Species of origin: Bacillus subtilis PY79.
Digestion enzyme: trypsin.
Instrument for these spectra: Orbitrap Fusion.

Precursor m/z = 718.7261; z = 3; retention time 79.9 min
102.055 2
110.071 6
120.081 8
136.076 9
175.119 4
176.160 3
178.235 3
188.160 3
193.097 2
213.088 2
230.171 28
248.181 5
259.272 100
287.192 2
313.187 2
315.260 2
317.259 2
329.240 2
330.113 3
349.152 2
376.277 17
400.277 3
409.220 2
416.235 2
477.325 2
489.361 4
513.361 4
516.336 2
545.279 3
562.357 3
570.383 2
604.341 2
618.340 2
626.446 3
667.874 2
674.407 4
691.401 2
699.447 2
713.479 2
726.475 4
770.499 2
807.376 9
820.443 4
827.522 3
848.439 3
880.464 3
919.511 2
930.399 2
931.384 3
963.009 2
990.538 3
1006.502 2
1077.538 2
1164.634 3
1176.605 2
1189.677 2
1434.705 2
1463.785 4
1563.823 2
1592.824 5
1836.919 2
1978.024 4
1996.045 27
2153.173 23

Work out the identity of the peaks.
ion	m/z
imm(E)	102.06
imm(F)	120.08
whole tag	230.17
b1	287.19
y1	376.28
b2	416.24
b3	545.28
y2	562.36
b7(2+)	618.34
b8(2+)	667.87
y7(2+)	674.41
y3	691.40
b5	807.38
y4	820.44
y5	919.51
b6	1164.63
b9	1463.79
b10	1592.82

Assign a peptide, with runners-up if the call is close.
[TMT6plex]-GEEFDK[TMT6plex]AVEEWK[TMT6plex] (confident)

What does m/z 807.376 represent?
m/z 807.376 = b5; the first 5 residues (GEEFD), charge 1+.